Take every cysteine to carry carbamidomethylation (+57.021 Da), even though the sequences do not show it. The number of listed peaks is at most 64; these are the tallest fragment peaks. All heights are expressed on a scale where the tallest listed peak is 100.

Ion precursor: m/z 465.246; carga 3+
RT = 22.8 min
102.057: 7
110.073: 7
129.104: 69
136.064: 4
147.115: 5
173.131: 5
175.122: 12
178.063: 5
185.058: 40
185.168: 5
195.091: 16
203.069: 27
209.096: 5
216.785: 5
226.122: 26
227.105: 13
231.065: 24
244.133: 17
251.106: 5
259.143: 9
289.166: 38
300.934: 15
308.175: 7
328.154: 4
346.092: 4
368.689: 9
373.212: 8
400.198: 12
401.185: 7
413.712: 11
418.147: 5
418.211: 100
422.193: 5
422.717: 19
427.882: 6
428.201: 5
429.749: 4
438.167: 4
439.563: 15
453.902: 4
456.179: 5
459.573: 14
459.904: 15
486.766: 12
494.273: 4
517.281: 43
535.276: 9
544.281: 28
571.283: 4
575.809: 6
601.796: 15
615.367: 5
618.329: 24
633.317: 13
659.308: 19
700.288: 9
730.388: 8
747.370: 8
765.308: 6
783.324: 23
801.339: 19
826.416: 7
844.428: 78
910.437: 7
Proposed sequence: KDYEKDQQIAR, firm
Modified residues: none
Theoretical neutral mass: 1392.6997 Da
Species: Carnobacterium divergens
Measured neutral mass: 1392.716 Da
Fragment assignments: 102.06 E immonium; 175.12 y1; 226.12 b2-H2O; 227.11 b2-NH3; 244.13 b2; 429.75 y7++; 459.57 p-NH3+++; 459.90 p-NH3+++ iso1; 494.27 y8++; 575.81 y9++; 601.80 b10-NH3++; 615.37 y5; 633.32 y10++; 730.39 y6

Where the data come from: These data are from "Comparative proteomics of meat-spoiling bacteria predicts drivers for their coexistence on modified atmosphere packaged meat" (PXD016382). Sample details: material: bacterial cells; medium: meat simulation medium; time: exponential growth phase. The peptides result from digestion with trypsin. Data were collected with HCD fragmentation on Q Exactive HF-X.